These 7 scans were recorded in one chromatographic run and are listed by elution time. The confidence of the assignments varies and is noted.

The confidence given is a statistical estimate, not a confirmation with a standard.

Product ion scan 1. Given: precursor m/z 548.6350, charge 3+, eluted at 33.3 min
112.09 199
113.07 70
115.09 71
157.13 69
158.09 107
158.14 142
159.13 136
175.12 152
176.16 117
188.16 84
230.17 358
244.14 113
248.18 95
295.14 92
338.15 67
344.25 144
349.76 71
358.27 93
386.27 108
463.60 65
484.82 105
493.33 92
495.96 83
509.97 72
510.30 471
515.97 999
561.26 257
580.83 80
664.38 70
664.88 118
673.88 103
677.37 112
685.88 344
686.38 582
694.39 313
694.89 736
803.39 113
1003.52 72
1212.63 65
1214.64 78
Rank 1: [TMT6plex]-RK[TMT6plex]LESTES[Phospho]R - 0.80; [TMT6plex]-RK[TMT6plex]LES[Phospho]TESR - 0.10; [TMT6plex]-RK[TMT6plex]LEST[Phospho]ESR - 0.05
Too few site-determining ions to place the modification firmly.
Organism: Homo sapiens
Fragment annotation (top candidate):
175.12: y1+
386.27: b1+
493.33: b4++
158.09: y1-NH3+
244.14: y2-H3PO4+
561.26: y5-H3PO4+
803.39: y7-H3PO4+
580.83: y8-H3PO4++
484.82: b4-NH3++
358.27: a1+
515.97: parent-H3PO4+++
112.09: immonium R-NH3
230.17: tag ion

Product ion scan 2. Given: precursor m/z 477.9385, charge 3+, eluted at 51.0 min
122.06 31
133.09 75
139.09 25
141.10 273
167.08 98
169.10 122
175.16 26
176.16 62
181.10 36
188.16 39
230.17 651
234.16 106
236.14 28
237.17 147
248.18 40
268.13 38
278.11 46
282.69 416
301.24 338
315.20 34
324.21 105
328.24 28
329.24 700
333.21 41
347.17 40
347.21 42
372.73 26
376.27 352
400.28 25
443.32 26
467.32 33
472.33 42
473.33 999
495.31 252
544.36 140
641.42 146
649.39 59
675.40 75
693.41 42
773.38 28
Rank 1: [TMT6plex]-VPS[Phospho]PTPAPK[TMT6plex] - 0.95
Organism: Homo sapiens
Fragment annotation:
376.27: y1+
473.33: y2+
237.17: y2++
544.36: y3+
641.42: y4+
329.24: b1+
495.31: b3-H3PO4+
693.41: b5-H3PO4+
773.38: b5-H2O+
301.24: a1+
141.10: PA-CO internal
169.10: PA internal
230.17: tag ion

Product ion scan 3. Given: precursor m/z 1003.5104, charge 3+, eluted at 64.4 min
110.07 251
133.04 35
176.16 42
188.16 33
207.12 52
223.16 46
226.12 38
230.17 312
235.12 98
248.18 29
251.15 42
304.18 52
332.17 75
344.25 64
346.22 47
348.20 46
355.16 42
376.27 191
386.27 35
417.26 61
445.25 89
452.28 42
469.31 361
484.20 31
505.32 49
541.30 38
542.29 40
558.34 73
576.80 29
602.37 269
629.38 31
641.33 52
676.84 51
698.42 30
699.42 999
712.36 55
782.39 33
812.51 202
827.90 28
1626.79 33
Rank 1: [TMT6plex]-RT[Phospho]PTMPQEEAAAC[Carbamidomethyl]PPHILPPEK[TMT6plex] - 0.90; [TMT6plex]-RTPT[Phospho]MPQEEAAAC[Carbamidomethyl]PPHILPPEK[TMT6plex] - 0.10
Too few site-determining ions to place the modification firmly.
Organism: Homo sapiens
Fragment annotation (top candidate):
376.27: y1+
505.32: y2+
602.37: y3+
699.42: y4+
812.51: y5+
386.27: b1+
469.31: b2-H3PO4+
576.80: b8-H3PO4++
641.33: b9-H3PO4++
676.84: b10-H3PO4++
712.36: b11-H3PO4++
827.90: b13-H3PO4++
207.12: PH-CO internal
223.16: HI-CO internal
226.12: PQ internal
235.12: PH internal
251.15: HI internal
332.17: PPH internal
348.20: PHI internal
355.16: PQE internal
445.25: PPHI internal
484.20: PQEE internal
558.34: PPHIL internal
110.07: immonium H
133.04: immonium C(cam)
230.17: tag ion

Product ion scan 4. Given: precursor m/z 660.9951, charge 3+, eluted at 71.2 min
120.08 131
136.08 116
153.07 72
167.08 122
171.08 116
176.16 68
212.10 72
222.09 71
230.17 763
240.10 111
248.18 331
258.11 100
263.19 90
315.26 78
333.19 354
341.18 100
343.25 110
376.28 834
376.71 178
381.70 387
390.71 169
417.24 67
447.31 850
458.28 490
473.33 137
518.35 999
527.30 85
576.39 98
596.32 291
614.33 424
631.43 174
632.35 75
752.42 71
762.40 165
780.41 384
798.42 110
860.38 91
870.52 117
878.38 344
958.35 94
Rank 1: [TMT6plex]-LDSS[Phospho]PSVS[Phospho]STLAAK[TMT6plex] - 0.40; [TMT6plex]-LDSS[Phospho]PSVSS[Phospho]TLAAK[TMT6plex] - 0.20; [TMT6plex]-LDS[Phospho]SPSVS[Phospho]STLAAK[TMT6plex] - 0.10; [TMT6plex]-LDSS[Phospho]PSVSST[Phospho]LAAK[TMT6plex] - 0.05; other - 0.25
Too few site-determining ions to place the modification firmly.
Fragment annotation (top candidate):
376.28: y1+
447.31: y2+
518.35: y3+
631.43: y4+
343.25: b1+
458.28: b2+
527.30: b3-H2O+
614.33: b4-H3PO4+
798.42: b6-H3PO4+
878.38: b6-H2O+
315.26: a1+
230.17: tag ion

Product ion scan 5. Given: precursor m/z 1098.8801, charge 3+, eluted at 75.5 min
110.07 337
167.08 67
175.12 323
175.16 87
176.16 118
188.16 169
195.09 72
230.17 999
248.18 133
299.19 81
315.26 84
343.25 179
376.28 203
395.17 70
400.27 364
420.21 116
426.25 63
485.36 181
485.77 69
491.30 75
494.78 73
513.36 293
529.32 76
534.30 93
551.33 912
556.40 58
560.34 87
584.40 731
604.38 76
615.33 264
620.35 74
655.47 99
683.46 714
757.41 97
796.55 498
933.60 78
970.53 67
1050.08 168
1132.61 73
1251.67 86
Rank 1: [TMT6plex]-LGIAVIHGEAQDAESDLVDGRHS[Phospho]PPM[Oxidation]VR - 0.70; [TMT6plex]-LGIAVIHGEAQDAES[Phospho]DLVDGRHSPPM[Oxidation]VR - 0.20
Too few site-determining ions to place the modification firmly.
Organism: Homo sapiens
Fragment annotation (top candidate):
175.12: y1+
615.33: y5+
343.25: b1+
400.27: b2+
513.36: b3+
584.40: b4+
683.46: b5+
796.55: b6+
933.60: b7+
560.34: b9++
551.33: b9-H2O++
315.26: a1+
485.36: a3+
556.40: a4+
655.47: a5+
195.09: HG internal
395.17: HGEA internal
110.07: immonium H
230.17: tag ion

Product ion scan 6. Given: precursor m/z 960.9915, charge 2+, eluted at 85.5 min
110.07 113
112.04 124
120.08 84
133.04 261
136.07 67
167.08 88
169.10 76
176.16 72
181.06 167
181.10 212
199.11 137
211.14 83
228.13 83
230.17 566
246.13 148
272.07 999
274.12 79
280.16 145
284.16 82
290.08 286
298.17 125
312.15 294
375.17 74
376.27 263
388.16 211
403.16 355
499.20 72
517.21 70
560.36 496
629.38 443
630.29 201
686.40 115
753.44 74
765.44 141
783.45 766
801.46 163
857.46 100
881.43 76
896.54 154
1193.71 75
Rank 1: [Acetyl]-SC[Carbamidomethyl]INLPTVLPGS[Phospho]PSK[TMT6plex] - 0.99
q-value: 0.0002; Organism: Homo sapiens
Fragment annotation:
376.27: y1+
560.36: y3+
881.43: y6+
290.08: b2+
403.16: b3+
517.21: b4+
630.29: b5+
629.38: y4-H3PO4+
686.40: y5-H3PO4+
783.45: y6-H3PO4+
896.54: y7-H3PO4+
1193.71: y10-H3PO4+
272.07: b2-H2O+
499.20: b4-H2O+
375.17: a3+
181.10: PT-H2O internal
199.11: PT internal
211.14: LP internal
228.13: IN internal
246.13: C[Carbamidomethyl]I-CO internal
274.12: C[Carbamidomethyl]I internal
280.16: PTV-H2O internal
298.17: PTV internal
388.16: C[Carbamidomethyl]IN internal
133.04: immonium C(cam)
230.17: tag ion

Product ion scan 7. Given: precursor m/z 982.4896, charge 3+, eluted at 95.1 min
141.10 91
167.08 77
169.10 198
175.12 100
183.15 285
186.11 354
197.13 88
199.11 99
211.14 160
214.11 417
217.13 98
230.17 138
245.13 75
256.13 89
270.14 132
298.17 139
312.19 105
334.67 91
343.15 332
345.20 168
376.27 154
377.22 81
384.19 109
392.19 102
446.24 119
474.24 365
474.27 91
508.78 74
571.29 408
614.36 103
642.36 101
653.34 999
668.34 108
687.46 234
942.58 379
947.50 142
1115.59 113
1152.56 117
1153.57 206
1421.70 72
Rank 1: [TMT6plex]-DEPPPLS[Phospho]PAPLTPATPSSLDPFFSR - 0.85; other - 0.15
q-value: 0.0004; Organism: Homo sapiens
Fragment annotation:
175.12: y1+
653.34: y5+
1152.56: y10+
1421.70: y13+
345.20: b1+
474.24: b2+
571.29: b3+
668.34: b4+
392.19: y3-NH3+
947.50: b7-H3PO4+
1115.59: b9-H3PO4+
446.24: a2+
270.14: TPA internal
312.19: PLT internal
230.17: tag ion

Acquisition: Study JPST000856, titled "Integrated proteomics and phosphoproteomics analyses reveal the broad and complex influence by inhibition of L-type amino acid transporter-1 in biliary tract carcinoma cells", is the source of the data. Sample organism: Homo sapiens. Sample details: strain: KKU-100; material: biliary tract cancer cells; extract: IMAC phosphopeptide enrichment. Proteolytic enzyme: trypsin. Mass spectrometer used: Q Exactive.